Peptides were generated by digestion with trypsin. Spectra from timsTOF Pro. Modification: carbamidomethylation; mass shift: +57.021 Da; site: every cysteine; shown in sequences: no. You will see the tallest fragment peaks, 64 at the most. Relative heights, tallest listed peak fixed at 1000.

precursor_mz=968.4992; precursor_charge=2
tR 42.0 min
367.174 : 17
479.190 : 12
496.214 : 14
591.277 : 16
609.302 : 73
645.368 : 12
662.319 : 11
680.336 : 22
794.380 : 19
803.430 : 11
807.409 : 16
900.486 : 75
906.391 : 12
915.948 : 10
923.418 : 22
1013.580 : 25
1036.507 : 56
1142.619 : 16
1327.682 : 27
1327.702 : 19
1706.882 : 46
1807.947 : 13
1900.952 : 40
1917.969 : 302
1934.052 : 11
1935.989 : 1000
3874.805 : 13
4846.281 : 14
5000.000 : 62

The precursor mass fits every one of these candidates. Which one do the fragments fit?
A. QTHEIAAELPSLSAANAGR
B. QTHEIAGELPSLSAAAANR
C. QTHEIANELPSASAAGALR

Candidate C: QTHEIANELPSASAAGALR.

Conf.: confident
Matched peaks: 367.174 [b3]; 479.190 [b4-NH3]; 496.214 [b4]; 609.302 [b5]; 645.368 [y7]; 662.319 [b6-H2O]; 680.336 [b6]; 794.380 [b7]; 803.430 [y9]; 900.486 [y10]; 906.391 [b8-NH3]; 923.418 [b8]; 1013.580 [y11]; 1036.507 [b9]; 1142.619 [y12]; 1327.702 [y14]; 1706.882 [y17]; 1807.947 [y18]; 1935.989 [p]